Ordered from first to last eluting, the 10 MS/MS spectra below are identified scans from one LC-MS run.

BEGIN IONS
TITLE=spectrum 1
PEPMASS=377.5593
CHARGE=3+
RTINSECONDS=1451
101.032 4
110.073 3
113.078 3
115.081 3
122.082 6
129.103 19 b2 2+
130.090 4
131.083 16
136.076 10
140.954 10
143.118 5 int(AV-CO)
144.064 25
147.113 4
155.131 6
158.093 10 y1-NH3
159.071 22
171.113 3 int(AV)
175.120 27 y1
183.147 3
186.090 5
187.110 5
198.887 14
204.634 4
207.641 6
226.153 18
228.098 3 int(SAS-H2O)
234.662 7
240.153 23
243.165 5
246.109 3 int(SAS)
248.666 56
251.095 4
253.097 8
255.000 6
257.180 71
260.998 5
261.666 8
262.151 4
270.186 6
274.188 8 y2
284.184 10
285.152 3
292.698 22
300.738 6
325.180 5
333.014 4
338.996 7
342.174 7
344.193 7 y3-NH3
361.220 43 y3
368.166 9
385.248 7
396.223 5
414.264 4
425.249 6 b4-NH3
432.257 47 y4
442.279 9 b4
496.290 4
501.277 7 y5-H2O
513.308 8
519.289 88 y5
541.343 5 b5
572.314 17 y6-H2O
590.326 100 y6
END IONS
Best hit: KKNAVASASVR
P(correct): 99%

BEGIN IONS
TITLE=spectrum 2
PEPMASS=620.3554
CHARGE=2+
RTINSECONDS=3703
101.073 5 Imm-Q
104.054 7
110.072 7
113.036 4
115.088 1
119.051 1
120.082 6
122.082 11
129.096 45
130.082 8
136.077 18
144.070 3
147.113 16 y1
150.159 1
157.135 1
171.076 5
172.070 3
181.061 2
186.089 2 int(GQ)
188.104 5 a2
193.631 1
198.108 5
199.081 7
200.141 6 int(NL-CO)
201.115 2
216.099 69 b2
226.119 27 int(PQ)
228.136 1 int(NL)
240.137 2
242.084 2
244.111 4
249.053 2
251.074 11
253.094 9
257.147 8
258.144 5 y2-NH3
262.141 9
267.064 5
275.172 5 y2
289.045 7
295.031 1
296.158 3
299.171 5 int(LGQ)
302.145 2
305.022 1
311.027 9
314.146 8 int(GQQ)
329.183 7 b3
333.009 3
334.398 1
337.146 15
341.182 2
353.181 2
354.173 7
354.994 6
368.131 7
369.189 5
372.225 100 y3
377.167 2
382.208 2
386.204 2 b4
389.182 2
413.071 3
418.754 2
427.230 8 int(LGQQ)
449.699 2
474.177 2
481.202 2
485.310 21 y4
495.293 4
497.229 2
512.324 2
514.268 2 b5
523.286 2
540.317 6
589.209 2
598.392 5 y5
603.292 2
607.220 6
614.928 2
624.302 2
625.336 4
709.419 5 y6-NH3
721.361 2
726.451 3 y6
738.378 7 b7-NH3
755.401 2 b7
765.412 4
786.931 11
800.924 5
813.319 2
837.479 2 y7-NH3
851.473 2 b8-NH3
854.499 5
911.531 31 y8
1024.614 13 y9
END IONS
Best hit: TNLGQQILPQK
P(correct): 99%

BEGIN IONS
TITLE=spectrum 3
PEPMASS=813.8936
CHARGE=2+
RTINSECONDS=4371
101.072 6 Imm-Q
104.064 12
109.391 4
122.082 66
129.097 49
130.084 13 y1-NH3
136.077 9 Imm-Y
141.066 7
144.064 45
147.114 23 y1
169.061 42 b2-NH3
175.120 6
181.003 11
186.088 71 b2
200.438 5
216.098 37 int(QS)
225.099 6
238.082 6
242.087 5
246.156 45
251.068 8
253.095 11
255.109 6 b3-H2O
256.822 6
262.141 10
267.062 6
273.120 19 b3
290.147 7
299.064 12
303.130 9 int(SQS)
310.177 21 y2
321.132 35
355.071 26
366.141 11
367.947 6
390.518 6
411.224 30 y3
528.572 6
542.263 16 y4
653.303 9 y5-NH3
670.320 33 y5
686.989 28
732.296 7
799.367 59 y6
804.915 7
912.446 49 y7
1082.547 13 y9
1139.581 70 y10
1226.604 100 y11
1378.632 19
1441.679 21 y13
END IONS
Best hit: GQSQSGGLIEQMTYK
P(correct): 99%

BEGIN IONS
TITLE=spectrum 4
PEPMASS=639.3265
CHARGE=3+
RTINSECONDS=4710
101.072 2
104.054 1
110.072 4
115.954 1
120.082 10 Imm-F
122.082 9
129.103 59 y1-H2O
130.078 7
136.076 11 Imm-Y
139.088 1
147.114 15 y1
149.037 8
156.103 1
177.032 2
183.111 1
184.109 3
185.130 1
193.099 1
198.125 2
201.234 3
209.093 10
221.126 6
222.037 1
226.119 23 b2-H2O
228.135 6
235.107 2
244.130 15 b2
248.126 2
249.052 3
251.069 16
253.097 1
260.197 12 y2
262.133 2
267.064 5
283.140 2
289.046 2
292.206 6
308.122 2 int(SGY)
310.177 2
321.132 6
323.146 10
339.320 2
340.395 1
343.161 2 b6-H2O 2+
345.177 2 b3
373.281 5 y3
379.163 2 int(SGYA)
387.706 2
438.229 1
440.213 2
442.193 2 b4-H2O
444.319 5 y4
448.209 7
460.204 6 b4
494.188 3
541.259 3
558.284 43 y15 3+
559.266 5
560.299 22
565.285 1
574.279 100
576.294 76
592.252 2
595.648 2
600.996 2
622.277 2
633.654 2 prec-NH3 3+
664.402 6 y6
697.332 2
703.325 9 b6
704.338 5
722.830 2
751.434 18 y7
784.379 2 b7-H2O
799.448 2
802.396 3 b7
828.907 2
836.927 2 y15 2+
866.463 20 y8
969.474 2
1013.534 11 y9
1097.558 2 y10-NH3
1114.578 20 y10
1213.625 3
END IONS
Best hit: DKTDDKVTFDSGYAILK
P(correct): 99%

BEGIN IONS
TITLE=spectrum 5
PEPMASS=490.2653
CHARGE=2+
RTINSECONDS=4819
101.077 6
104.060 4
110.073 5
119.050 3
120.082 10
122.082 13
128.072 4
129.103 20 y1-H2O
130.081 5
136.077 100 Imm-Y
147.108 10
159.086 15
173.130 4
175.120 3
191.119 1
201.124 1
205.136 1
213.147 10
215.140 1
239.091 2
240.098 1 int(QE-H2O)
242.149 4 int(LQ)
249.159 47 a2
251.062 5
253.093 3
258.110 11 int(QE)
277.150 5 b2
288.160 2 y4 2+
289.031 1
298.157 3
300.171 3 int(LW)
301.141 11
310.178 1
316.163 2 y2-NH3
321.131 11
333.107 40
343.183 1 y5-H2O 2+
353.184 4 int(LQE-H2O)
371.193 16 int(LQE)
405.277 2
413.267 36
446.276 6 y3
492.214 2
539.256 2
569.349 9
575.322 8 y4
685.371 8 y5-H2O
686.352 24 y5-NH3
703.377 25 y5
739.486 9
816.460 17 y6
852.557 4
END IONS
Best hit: YLQELWK
P(correct): 95%

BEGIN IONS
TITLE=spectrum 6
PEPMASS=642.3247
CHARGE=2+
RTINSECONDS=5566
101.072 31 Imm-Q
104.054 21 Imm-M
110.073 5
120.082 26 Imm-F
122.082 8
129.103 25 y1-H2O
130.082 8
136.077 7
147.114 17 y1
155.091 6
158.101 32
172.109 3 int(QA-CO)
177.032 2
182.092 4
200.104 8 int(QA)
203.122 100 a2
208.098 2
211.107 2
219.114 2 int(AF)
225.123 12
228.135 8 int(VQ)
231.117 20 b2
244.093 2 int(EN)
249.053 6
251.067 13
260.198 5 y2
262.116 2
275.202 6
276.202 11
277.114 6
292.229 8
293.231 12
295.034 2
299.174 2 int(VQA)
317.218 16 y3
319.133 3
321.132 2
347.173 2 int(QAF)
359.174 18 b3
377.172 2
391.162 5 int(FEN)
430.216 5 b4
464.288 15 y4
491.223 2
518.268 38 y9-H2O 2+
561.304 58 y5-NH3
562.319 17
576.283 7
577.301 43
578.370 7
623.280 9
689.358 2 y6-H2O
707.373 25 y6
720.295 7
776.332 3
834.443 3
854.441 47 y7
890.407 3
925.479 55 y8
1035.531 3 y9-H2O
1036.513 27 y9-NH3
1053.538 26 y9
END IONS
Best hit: MVQAFENFGIK
P(correct): 99%

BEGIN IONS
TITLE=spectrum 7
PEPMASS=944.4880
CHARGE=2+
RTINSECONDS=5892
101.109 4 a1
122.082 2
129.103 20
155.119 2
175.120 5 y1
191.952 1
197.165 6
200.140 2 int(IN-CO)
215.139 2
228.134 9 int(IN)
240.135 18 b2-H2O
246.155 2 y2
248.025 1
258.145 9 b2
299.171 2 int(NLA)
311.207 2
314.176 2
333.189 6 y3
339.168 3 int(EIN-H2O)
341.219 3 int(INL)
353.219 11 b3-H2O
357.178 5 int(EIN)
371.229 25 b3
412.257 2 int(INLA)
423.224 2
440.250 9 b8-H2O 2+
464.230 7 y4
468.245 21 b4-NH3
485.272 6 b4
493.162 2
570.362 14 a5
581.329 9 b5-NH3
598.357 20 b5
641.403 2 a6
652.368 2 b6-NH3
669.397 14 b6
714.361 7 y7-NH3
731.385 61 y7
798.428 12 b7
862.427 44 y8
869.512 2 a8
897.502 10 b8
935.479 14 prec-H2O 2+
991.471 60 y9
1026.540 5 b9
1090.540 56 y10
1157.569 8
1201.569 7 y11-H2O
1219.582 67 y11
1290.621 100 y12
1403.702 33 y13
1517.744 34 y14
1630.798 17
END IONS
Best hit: KEINLAEVEMPGLMSAR
P(correct): 99%

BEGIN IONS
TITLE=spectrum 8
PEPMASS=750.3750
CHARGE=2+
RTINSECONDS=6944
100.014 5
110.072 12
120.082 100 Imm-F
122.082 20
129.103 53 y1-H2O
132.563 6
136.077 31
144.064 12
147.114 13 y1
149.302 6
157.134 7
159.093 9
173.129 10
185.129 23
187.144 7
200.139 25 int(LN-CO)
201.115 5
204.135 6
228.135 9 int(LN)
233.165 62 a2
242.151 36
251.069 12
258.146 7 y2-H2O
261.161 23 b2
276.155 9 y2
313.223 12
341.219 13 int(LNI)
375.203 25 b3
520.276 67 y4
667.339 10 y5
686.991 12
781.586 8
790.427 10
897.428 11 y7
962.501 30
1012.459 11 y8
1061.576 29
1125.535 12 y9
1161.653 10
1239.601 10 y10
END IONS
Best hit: FLNIDTEFPFEK
P(correct): 99%

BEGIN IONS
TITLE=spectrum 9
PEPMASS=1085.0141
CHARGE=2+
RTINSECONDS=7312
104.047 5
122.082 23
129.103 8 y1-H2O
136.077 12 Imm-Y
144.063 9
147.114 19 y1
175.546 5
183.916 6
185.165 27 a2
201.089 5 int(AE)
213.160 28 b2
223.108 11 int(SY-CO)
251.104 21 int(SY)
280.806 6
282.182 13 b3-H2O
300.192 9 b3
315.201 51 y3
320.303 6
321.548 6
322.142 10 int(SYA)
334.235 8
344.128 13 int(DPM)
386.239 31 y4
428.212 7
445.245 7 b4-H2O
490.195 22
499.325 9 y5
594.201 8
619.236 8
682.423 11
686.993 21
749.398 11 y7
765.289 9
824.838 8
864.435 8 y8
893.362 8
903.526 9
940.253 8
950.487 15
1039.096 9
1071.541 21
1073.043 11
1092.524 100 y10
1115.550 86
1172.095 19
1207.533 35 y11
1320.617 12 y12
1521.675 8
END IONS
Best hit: IVSYADAELDPMDFCIAPAK
P(correct): 99%

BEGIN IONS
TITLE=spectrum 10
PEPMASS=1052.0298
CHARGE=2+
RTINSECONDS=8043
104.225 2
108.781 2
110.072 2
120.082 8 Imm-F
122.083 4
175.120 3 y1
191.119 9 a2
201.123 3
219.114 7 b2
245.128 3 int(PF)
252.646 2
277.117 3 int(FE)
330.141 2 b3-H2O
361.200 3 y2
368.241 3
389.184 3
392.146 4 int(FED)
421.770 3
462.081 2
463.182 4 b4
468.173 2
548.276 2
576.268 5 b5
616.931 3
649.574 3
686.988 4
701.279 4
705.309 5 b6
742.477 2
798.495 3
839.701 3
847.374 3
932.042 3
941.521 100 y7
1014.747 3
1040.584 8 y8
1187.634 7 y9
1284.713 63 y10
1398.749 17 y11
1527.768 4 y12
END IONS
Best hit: AFEDLENPFVPQEILWR
P(correct): 99%

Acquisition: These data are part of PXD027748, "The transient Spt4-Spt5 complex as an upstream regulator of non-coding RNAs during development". Species sampled: Paramecium tetraurelia. The study examines the role of the Spt4-Spt5 elongation complex in germline non-coding transcription during meiosis in Paramecium tetraurelia. Cells expressing 3xFLAG-tagged Spt4mB or Spt5m, and control cells, were harvested at the start of the sexual cycle, and anti-FLAG pull-downs were analysed by mass spectrometry to identify interacting proteins. Recorded for this sample: material: whole-cell extract; time: beginning of sexual cycle (meiosis); medium: WGP medium, then starved; extract: anti-FLAG immunoprecipitate. The proteins underwent trypsin digestion. Acquired on Q Exactive.